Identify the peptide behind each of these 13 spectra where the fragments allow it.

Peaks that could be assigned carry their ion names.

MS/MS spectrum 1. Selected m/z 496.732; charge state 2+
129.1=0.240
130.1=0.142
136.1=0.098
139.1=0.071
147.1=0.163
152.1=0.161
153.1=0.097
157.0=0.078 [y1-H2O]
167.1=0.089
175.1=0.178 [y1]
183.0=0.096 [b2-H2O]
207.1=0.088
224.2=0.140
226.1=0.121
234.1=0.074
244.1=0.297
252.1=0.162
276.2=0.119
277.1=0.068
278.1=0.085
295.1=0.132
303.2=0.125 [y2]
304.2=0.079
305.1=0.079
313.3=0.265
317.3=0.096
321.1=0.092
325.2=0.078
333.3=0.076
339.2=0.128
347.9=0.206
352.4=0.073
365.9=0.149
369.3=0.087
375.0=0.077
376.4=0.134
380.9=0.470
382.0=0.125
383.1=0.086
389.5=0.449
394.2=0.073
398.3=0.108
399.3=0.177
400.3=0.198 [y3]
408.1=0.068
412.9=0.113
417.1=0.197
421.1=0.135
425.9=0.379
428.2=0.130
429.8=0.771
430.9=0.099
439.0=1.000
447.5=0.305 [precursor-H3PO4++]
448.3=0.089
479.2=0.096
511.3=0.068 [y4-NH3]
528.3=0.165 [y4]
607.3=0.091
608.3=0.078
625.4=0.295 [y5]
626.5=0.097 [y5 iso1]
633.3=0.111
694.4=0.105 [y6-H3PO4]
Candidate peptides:
1) LSS[Phospho]PQPQR, likely
2) LS[Phospho]SPQPQR, unlikely

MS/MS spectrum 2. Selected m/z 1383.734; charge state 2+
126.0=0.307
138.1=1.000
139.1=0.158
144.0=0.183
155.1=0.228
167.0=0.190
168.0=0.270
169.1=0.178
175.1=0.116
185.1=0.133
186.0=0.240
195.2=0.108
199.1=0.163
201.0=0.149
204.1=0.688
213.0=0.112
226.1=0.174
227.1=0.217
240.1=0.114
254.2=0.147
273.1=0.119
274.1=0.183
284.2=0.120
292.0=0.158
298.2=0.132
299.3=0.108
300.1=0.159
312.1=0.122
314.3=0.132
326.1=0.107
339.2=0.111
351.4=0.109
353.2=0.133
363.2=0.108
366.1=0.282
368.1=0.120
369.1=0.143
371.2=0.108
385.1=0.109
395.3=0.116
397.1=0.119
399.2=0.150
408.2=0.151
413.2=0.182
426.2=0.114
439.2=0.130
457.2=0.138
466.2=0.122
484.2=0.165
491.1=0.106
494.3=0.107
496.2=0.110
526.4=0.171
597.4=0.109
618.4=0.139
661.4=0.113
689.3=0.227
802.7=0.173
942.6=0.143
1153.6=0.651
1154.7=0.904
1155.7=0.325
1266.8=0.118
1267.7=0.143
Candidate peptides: unknown

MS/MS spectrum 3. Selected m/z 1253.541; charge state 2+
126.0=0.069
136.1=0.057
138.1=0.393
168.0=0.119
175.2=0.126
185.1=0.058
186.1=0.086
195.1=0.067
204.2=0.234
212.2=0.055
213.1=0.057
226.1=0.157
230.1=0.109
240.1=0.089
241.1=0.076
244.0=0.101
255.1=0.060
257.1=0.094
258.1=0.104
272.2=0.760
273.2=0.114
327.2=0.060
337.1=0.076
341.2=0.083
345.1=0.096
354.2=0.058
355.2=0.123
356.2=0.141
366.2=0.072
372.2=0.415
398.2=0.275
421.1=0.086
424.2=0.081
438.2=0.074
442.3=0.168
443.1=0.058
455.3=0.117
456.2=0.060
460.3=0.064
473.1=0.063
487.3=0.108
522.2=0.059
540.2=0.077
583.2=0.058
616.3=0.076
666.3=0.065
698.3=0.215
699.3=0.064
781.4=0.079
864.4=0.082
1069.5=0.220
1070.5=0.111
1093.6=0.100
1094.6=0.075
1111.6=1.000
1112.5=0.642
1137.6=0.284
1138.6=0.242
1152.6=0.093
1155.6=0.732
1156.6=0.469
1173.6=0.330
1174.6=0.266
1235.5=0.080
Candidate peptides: none found

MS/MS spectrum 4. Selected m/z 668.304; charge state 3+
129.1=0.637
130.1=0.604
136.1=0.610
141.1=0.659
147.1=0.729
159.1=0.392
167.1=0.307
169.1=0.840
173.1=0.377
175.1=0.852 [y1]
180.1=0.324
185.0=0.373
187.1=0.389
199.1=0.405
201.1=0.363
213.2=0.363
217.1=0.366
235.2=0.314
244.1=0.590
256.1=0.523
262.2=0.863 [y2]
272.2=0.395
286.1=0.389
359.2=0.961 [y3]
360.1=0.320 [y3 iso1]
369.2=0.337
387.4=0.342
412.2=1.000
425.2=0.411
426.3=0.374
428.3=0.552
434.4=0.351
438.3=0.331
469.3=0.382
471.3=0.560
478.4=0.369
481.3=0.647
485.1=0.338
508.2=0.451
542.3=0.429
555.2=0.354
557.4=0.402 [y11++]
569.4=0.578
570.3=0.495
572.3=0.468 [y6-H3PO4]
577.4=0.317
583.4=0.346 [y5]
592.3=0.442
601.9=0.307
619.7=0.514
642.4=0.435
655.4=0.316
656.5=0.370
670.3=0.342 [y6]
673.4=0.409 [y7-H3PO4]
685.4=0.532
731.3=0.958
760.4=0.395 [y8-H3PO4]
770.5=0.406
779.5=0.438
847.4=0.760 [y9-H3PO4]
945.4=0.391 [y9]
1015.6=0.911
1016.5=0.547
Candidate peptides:
1) TSSESIVSVPASSTSGS[Phospho]PSR, confident

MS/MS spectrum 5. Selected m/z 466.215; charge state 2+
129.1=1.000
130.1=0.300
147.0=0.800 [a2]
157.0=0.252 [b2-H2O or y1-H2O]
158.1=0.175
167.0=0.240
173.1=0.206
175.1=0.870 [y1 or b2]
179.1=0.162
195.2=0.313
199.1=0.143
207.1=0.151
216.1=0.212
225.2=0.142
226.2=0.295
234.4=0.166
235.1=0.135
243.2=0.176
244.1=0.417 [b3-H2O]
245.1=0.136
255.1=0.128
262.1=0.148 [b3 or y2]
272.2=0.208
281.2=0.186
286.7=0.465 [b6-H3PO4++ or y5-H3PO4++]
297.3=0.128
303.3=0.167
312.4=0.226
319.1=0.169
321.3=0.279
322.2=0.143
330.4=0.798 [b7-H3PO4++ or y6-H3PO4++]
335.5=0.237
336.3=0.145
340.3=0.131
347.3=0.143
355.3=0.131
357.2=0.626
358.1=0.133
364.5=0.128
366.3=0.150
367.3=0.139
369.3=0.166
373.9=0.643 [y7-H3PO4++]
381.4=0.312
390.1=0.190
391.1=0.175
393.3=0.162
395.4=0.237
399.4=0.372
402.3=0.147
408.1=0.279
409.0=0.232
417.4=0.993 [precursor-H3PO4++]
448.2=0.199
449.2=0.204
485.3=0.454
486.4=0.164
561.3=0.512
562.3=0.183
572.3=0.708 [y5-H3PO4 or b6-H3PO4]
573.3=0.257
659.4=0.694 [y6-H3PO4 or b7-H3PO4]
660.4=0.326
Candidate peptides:
1) SSSS[Phospho]KLSR, possible
2) SSSSKLS[Phospho]R, unlikely
3) SSS[Phospho]SKLSR, unlikely

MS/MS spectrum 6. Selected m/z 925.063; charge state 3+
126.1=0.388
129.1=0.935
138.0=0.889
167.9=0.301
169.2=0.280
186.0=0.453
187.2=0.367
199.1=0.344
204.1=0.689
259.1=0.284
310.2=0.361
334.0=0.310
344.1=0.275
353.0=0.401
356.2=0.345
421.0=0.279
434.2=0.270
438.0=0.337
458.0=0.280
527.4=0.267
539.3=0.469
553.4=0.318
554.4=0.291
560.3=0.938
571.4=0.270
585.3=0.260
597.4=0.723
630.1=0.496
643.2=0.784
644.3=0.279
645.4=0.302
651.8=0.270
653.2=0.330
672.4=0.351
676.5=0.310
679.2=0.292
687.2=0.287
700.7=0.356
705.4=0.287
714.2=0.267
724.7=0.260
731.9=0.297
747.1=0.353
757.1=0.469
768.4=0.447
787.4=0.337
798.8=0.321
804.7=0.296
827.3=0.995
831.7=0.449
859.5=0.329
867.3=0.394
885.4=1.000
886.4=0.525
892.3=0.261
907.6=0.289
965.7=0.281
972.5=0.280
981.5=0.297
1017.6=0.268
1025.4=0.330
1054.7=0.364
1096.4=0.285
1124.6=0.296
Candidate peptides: no peptide assigned

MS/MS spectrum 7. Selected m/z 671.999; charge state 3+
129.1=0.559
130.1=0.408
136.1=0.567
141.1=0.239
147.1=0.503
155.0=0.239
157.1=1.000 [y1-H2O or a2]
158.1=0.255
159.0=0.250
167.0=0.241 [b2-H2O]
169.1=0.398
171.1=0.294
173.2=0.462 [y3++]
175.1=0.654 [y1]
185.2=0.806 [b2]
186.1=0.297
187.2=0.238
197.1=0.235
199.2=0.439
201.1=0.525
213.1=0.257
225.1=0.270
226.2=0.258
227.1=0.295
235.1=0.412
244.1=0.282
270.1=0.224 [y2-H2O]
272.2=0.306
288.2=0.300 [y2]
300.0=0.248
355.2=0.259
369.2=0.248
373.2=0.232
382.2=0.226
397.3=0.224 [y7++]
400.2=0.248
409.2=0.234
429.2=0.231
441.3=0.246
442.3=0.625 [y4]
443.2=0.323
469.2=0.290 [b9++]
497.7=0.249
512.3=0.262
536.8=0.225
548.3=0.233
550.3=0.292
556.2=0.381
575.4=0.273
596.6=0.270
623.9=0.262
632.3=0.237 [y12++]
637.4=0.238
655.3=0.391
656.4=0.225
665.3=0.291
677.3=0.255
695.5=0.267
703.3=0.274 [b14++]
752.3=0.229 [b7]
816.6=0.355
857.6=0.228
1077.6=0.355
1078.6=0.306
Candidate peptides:
1) AIVSPFHSPPSTPSS[Phospho]PGIR, likely
2) AIVSPFHSPPSTPS[Phospho]SPGIR, unlikely
3) AIVSPFHS[Phospho]PPSTPSSPGIR, unlikely
4) AIVSPFHSPPST[Phospho]PSSPGIR, unlikely

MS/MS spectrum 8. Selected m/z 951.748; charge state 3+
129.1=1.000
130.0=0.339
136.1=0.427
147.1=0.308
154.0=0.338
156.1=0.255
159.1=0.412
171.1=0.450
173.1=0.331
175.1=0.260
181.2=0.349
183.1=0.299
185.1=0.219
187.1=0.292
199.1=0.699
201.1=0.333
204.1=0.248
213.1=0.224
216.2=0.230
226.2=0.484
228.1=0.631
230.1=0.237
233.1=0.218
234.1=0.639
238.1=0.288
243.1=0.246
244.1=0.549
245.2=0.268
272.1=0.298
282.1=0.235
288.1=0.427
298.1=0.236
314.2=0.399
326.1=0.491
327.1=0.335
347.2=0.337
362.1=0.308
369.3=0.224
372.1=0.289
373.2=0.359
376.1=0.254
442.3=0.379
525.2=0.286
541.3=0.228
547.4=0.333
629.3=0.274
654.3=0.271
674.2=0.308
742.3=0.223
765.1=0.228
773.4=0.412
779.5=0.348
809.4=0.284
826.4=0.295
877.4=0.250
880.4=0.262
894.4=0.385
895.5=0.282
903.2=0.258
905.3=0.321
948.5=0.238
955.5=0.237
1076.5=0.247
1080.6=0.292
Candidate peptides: no confident match

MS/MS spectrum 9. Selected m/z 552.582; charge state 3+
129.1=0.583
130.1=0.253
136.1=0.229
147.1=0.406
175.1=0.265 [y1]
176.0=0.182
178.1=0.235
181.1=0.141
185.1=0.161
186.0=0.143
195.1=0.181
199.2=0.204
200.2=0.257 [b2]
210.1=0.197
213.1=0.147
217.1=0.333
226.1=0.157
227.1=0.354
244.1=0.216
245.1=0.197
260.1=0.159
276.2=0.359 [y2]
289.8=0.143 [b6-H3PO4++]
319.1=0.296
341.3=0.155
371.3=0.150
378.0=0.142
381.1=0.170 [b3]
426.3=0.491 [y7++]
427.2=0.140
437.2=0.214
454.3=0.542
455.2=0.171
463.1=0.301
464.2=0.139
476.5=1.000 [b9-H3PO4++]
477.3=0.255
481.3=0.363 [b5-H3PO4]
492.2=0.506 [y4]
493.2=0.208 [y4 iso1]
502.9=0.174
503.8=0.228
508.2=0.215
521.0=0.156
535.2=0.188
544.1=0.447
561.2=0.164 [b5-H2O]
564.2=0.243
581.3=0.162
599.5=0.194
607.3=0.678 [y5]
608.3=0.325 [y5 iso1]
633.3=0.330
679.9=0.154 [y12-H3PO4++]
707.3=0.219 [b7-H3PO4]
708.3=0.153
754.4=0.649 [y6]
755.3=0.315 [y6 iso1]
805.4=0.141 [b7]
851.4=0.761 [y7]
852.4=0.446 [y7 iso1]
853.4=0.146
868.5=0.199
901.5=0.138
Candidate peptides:
1) AKT[Phospho]PTPEPFDSETR, likely
2) AKTPT[Phospho]PEPFDSETR, unlikely

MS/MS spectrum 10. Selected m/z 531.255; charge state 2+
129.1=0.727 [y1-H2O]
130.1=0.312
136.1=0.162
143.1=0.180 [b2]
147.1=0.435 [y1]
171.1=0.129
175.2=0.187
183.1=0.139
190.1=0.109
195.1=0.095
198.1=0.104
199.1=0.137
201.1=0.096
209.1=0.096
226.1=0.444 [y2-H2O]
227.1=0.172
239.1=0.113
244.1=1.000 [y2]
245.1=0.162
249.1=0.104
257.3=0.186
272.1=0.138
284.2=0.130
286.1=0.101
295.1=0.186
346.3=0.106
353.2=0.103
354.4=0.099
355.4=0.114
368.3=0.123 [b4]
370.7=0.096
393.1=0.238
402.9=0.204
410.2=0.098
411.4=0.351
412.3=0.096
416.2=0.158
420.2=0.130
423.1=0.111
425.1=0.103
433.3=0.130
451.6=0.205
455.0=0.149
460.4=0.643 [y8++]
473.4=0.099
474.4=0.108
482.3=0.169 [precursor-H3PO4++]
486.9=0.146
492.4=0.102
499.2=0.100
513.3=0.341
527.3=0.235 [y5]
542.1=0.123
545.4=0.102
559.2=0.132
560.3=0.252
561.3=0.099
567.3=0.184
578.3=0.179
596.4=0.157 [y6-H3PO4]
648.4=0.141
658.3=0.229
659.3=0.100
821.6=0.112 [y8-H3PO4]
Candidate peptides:
1) AAPQS[Phospho]PSVPK, probable

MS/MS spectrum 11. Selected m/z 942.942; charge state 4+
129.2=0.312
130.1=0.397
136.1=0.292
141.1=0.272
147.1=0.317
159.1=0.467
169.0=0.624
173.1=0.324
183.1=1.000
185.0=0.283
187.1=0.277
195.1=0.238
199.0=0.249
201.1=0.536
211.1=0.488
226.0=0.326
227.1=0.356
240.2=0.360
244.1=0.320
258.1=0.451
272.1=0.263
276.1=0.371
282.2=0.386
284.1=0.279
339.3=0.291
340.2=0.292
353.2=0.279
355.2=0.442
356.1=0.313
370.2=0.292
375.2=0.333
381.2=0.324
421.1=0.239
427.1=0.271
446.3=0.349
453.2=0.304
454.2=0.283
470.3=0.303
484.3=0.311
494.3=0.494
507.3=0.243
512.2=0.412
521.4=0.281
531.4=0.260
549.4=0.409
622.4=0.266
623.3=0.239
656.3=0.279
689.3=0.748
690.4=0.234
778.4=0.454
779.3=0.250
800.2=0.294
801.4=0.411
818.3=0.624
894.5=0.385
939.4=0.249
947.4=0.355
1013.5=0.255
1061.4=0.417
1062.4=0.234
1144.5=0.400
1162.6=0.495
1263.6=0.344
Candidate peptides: no peptide assigned

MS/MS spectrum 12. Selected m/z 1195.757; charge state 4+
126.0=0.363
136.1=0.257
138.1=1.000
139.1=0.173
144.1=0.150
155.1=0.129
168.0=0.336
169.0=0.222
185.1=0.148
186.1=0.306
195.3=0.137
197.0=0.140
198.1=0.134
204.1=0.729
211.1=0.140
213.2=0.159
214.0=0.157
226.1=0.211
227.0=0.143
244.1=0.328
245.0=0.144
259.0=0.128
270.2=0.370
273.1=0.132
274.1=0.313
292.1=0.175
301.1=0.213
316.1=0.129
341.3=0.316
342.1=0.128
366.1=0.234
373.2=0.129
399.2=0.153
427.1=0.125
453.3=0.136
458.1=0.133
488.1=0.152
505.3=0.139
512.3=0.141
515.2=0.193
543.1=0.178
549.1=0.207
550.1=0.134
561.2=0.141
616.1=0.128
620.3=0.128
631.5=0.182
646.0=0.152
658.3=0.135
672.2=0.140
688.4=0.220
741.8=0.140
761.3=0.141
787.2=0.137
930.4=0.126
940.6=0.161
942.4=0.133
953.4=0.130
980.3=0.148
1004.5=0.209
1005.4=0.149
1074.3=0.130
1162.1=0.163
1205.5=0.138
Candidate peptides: unassigned

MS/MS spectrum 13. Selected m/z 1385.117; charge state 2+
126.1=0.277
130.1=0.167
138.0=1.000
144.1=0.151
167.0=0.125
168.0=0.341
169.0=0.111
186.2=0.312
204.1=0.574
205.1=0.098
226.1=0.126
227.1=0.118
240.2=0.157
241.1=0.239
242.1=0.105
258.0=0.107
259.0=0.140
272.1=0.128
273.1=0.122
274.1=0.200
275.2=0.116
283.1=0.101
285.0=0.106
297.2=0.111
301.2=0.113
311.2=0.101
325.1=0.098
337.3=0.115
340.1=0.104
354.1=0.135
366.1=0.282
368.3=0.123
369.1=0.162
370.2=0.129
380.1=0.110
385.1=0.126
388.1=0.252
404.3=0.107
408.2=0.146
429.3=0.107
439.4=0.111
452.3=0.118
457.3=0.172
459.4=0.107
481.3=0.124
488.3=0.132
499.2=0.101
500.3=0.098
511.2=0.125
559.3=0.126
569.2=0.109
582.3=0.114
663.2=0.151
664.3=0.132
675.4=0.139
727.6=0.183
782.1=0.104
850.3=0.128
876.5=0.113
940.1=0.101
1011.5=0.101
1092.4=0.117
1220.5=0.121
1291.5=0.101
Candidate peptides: no peptide assigned

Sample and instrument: The specimen is from Mus musculus. Spectra from Orbitrap Fusion Lumos. Fragment m/z values are accurate only to about 0.5.